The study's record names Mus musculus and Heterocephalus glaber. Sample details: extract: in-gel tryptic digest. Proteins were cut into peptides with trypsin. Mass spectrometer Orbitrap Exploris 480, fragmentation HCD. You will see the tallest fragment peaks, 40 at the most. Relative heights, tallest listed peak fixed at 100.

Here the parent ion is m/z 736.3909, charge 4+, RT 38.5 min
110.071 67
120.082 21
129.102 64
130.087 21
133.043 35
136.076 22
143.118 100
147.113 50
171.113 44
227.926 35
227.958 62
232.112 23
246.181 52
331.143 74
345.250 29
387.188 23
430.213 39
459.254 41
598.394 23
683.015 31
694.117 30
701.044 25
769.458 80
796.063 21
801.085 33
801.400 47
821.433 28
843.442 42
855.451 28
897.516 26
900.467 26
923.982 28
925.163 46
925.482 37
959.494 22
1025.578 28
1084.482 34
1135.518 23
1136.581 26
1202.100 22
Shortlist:
1) AVC[Carbamidomethyl]VLKGDGPVHGTIHFEQQGNGPVVVK (prob. 99%)
Chemical formula: C130H208N38O38S; Precursor error: +3.8 ppm; Cleavages seen: 17 of 27; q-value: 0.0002; Protein match: Superoxide dismutase [Cu-Zn] (SOD1, A0A0P6JIA7); Taxon: Heterocephalus glaber; Neutral mass: 2941.534 Da; Order not shown by the fragments: A1-V2, L5-K6, G7-D8, P10-V11, G13-H16, F17-E18, G21-N22, P24-V25
Explained peaks:
110.071 67 immonium H
120.082 21 immonium F
129.102 64 y(1)-H2O
130.087 21 y(1)-NH3
133.043 35 immonium C(cam)
136.076 22 ?
143.118 100 a(2)
147.113 50 y(1)
171.113 44 b(2)
227.926 35 ?
227.958 62 ?
232.112 23 ?
246.181 52 y(2)
331.143 74 b(3)
345.250 29 y(3)
387.188 23 ?
430.213 39 b(4)
459.254 41 ?
598.394 23 y(6)
683.015 31 ?
694.117 30 ?
701.044 25 ?
769.458 80 y(8)
796.063 21 ?
801.085 33 ?
801.400 47 b(23)(3+)
821.433 28 b(16)(2+)
843.442 42 b(8)
855.451 28 y(16)(2+)
897.516 26 y(9)
900.467 26 b(9)
923.982 28 y(17)(2+)
925.163 46 ?
925.482 37 ?
959.494 22 b(18)(2+)
1025.578 28 y(10)
1084.482 34 ?
1135.518 23 ?
1136.581 26 y(22)(2+)
1202.100 22 ?